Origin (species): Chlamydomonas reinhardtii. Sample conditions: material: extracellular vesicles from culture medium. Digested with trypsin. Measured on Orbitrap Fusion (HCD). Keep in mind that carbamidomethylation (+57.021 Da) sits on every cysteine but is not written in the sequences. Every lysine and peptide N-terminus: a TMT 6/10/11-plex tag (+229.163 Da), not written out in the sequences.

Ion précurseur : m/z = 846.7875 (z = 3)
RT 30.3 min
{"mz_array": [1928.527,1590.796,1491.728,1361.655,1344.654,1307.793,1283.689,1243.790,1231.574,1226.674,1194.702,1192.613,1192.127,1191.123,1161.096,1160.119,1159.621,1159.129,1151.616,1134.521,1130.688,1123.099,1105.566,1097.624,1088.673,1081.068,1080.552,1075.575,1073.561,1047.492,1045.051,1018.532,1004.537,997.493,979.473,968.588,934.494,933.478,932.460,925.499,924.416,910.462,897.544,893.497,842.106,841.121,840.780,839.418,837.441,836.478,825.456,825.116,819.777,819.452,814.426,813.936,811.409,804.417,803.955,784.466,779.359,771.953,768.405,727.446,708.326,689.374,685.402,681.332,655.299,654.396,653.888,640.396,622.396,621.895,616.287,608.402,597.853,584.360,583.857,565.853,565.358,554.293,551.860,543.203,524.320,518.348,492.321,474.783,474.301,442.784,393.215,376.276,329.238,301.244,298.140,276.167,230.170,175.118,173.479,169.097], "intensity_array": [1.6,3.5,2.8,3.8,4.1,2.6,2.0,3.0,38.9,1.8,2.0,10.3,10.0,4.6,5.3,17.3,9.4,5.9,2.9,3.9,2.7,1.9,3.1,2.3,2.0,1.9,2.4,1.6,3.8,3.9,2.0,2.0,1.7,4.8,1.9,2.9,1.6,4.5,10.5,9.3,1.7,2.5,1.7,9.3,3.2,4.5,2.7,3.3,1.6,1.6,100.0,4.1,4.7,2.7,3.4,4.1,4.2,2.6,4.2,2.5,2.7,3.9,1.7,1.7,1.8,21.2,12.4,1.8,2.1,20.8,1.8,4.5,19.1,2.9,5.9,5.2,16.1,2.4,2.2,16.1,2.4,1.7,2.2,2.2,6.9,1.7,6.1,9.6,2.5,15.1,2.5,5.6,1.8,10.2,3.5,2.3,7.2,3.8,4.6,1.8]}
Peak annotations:
m/z 175.12: y1 +R
m/z 276.17: y2 +T
m/z 689.37: y5 +WLN
m/z 932.46: y7 +QD
m/z 1047.49: y8 +D
m/z 1134.52: y9 +S
m/z 1231.57: y10 +P
m/z 616.29: y10++
m/z 1344.65: y11 +L
m/z 1491.73: y12 +F
m/z 1590.80: y13 +V
m/z 1105.57: y16++ +M(+15.99)KD
m/z 329.24: b1 +V
m/z 474.78: b4++ +M(+15.99)KD
m/z 524.32: b5++ +V
m/z 1194.70: b6 +F
m/z 597.85: b6++
m/z 1307.79: b7 +L
m/z 654.40: b7++
m/z 803.96: b10++ +PSD
m/z 925.50: b12++ +QD
m/z 1018.53: b13++ +W
m/z 1073.56: y16-CH4SO++
m/z 1243.79: b7-CH4SO
m/z 1123.10: b15-H2O++
m/z 301.24: a1
m/z 825.46: precursor-CH4SO+++
m/z 840.78: precursor-H2O+++
m/z 841.12: precursor-NH3+++
m/z 543.20: int(PSDQD)
m/z 230.17: whole tag
Candidate peptides:
1. VM(+15.99)KDVFLPSDQDWLNTR	firm
Formula: C108[13C]8H182N26[15N]2O33S
Intensity explained: 52%
Bond coverage: 12 of 16
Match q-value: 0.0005
From protein: Uncharacterized protein (CHLRE_06g278212v5, A0A2K3DP61)
Location: 609-625
Measured neutral mass: 2537.341 Da
Residues whose order the peaks leave open: M2-D4, Q11-D12, L14-N15